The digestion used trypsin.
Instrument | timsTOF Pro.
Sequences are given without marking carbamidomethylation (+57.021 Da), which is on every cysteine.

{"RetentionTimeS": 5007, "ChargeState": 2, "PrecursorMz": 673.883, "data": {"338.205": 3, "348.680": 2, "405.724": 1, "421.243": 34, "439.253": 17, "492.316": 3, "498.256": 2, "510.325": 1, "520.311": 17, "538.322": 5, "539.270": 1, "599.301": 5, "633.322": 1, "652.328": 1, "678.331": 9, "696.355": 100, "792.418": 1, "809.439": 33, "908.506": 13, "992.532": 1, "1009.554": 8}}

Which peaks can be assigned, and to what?
696.355: y5, 421.243: b4-H2O, 809.439: y6, 520.311: b5-H2O, 439.253: b4, 908.506: y7, 1009.554: y8, 599.301: y4, 538.322: b5, 338.205: b3, 348.680: y5++, 498.256: y3, 792.418: y6-NH3, 992.532: y8-NH3, 510.325: a5

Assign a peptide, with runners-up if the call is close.
1) (-17.03)-QLLTVIPTWHR (confidence 0.99)

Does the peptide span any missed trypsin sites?
Zero missed sites.